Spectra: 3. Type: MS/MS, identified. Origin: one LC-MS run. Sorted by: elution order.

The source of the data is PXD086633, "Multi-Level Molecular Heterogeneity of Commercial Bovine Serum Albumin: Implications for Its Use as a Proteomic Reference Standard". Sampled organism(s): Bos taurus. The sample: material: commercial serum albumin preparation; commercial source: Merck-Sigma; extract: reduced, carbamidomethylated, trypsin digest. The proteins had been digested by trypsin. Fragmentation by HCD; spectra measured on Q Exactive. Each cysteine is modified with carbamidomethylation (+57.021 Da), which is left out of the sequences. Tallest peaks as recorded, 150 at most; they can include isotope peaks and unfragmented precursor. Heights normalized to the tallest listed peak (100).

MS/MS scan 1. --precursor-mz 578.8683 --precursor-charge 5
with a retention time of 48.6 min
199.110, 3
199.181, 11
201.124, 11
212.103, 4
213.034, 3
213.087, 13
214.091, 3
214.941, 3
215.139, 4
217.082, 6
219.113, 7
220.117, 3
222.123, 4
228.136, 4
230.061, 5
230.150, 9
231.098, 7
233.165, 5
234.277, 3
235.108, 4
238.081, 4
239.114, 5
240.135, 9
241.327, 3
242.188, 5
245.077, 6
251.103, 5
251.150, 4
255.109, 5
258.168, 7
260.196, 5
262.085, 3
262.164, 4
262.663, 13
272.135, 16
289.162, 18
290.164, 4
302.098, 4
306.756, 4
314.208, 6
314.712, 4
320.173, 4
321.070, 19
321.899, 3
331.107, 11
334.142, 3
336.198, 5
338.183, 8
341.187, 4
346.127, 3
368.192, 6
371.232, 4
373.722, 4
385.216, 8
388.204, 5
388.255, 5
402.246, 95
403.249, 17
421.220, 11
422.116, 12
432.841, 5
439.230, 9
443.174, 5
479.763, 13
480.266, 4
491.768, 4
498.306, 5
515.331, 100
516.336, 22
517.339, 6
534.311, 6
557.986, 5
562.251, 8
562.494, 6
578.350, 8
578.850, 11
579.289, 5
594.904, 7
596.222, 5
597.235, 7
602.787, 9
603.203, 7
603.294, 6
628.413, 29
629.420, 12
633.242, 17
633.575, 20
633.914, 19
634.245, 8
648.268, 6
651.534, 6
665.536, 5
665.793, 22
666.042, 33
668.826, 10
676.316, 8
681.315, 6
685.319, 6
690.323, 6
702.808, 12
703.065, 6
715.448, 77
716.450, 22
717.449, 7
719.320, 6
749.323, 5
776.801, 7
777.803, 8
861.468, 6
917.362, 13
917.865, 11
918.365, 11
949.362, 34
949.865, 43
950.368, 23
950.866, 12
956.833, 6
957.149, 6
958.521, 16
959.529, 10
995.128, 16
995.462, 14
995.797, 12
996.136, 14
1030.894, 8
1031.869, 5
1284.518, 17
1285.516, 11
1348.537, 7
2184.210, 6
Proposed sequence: CCTKPESERM[Oxidation]PCTEDYLSLILNR picked at isotope +2, probability 85%; CCTKP[Oxidation]ESERMPCTEDYLSLILNR picked at isotope +2, probability 10%
Protein: Albumin (ALB, P02769)
Position in protein: 460-482
Measured neutral mass: 2889.305 Da (M+2 peak)
Order taken from the database: K4-M10, P11-C12, T13-E14, N22-R23
Peak assignments, taking the likeliest candidate: 515.331 y4; 402.246 y3; 715.448 y6; 949.865 b15++ 13C; 949.362 b15++; 628.413 y5; 950.368 b15++ 13C2; 716.450 y6 13C; 516.336 y4 13C; 633.575 b15+++ 13C; 633.914 b15+++ 13C2; 321.070 b2; 289.162 y2; 403.249 y3 13C; 633.242 b15+++; 272.135 y2-NH3; 213.087 internal TE-H2O; 422.116 b3; 950.866 b15++ 13C3; 629.420 y5 13C; 201.124 internal LS; 230.150 internal TK; 385.216 y3-NH3; 634.245 b15+++ 13C3; 1030.894 b16++; 258.168 y4++; 594.904 b14+++; 776.801 b12++; 231.098 internal TE; 717.449 y6 13C2; 217.082 internal ES; 648.268 b10++; 517.339 y4 13C2; 245.077 internal ED; 314.208 internal LSL; 443.174 internal PESE; 498.306 y4-NH3; 290.164 y2 13C; 228.136 internal LN; 346.127 internal ESE; 262.085 internal CT; 214.091 internal TE-H2O 13C

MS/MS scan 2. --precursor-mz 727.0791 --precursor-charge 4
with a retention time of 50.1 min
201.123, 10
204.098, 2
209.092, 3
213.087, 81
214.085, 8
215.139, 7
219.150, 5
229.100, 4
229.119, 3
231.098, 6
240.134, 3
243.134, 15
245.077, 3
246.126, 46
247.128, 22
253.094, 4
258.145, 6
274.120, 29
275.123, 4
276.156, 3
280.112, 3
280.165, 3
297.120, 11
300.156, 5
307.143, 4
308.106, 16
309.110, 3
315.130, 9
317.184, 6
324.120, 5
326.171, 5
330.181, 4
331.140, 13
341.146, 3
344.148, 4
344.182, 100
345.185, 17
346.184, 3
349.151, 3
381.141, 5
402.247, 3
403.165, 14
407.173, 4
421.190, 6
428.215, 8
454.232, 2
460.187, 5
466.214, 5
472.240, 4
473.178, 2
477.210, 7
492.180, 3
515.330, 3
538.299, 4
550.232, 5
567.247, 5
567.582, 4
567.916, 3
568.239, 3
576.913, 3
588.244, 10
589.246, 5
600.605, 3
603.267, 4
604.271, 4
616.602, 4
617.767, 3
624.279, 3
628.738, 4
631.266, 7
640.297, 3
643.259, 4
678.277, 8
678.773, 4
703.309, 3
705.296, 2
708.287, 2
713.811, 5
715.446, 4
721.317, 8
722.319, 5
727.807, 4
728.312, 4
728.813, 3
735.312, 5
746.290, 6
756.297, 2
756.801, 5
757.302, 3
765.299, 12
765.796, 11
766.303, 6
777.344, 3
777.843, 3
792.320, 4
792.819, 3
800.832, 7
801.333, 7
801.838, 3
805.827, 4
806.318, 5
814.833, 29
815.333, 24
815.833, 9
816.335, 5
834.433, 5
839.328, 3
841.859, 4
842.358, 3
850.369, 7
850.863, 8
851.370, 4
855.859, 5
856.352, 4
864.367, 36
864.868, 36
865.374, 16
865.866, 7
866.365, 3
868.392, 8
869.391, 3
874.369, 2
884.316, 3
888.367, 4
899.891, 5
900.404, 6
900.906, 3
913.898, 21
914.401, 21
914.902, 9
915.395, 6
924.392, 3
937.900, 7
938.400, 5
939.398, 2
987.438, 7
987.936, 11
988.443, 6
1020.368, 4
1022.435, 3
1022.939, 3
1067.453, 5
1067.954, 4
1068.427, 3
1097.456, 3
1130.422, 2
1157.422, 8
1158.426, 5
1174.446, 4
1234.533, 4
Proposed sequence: SWGYHDCNHKEDVVVFCLEGQPDI picked at isotope +1, probability 99%
Protein: CD5 molecule like (CD5L, A6QNW7)
Position in protein: 428-451
Measured neutral mass: 2904.287 Da (M+1 peak)
Order taken from the database: S1-W2, Y4-H5, C7-N8, E11-D12, L18-G20, P22-I24
Peak assignments: 344.182 y3; 213.087 internal PD; 246.126 a2; 864.868 b14++ 13C; 864.367 b14++; 814.833 b13++; 274.120 b2; 815.333 b13++ 13C; 914.401 b15++ 13C; 913.898 b15++; 345.185 y3 13C; 308.106 internal FC; 865.374 b14++ 13C2; 243.134 internal LE; 403.165 internal CLE; 331.140 b3; 765.299 b12++; 765.796 b12++ 13C; 297.120 internal EGQ-H2O; 987.936 b16++ 13C; 914.902 b15++ 13C2; 315.130 internal EGQ; 815.833 b13++ 13C2; 428.215 internal LEGQ; 1157.422 b9; 631.266 b5; 215.139 internal LE-CO; 987.438 b16++; 766.303 b12++ 13C2; 746.290 b6; 421.190 internal FCL; 988.443 b16++ 13C2; 258.145 internal KE; 806.318 b13-NH3++; 550.232 internal FCLE; 1158.426 b9 13C; 1067.453 b17++; 300.156 internal LEG; 756.801 b12-H2O++ 13C; 855.859 b14-NH3++; 816.335 b13++ 13C3; 326.171 y3-H2O; 460.187 internal CLEG; 1020.368 b8; 805.827 b13-H2O++; 603.267 a5; 1067.954 b17++ 13C; 275.123 b2 13C; 643.259 b10++; 253.094 internal HD; 407.173 internal WGY; 344.148 internal EDV; 472.240 y4; 604.271 a5 13C; 640.297 y6-H2O; 757.302 b12-H2O++ 13C2; 245.077 internal ED; 341.146 internal QPD; 280.112 internal FC-CO; 240.134 internal KE-H2O; 229.119 y2-H2O; 309.110 internal FC 13C; 454.232 y4-H2O; 473.178 internal GYHD; 756.297 b12-H2O++

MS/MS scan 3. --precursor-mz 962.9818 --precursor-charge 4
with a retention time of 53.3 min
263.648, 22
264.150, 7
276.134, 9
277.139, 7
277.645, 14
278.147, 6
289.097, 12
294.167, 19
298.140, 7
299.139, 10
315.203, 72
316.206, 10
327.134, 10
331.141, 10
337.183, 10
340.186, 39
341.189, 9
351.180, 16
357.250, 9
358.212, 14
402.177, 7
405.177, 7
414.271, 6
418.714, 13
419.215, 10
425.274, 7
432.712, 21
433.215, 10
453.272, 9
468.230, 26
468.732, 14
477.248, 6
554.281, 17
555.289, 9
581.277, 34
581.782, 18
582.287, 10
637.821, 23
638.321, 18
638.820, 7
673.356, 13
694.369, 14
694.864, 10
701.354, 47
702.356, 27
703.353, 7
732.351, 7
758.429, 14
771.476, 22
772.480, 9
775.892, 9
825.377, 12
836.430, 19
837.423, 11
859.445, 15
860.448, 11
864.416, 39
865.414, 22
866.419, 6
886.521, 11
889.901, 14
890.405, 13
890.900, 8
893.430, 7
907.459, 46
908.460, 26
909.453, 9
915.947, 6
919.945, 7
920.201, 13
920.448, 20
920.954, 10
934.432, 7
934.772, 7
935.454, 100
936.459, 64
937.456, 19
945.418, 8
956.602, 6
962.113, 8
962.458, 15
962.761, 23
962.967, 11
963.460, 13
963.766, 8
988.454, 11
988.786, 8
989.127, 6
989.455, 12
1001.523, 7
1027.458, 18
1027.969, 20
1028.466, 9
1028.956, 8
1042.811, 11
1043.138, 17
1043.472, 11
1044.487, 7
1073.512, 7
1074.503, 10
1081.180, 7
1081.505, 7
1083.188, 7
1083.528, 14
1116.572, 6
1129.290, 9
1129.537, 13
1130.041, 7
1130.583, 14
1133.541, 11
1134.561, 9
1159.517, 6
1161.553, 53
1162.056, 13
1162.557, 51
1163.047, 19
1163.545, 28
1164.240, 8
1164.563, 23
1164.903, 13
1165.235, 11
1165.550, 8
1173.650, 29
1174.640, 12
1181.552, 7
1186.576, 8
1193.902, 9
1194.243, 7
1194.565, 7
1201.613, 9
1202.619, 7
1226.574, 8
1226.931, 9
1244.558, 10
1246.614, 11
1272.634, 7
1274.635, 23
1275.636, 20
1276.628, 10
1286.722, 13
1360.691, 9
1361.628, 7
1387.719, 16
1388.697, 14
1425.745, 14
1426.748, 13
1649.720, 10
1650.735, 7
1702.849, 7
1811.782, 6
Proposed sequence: GIWGSVCDDGWAKKEEQVVCQQLGCGKPIFVPAK picked at isotope +2, probability 85%
Protein: CD5 molecule like (CD5L, A6QNW7)
Position in protein: 362-395
Measured neutral mass: 3847.898 Da (M+2 peak)
Order taken from the database: G1-I2, G4-V6, C7-V19, C20-Q22, G24-C25, G26-K27, P28-F30, P32-K34
Peak assignments: 315.203 y3; 1173.650 y11; 771.476 y7; 920.448 y32++++ 13C2; 1083.528 y28+++ 13C; 1286.722 y12; 920.201 y32++++ 13C; 316.206 y3 13C; 772.480 y7 13C; 1164.240 y31+++; 1083.188 y28+++; 919.945 y32++++; 1702.849 y15; 956.602 y9; 414.271 y4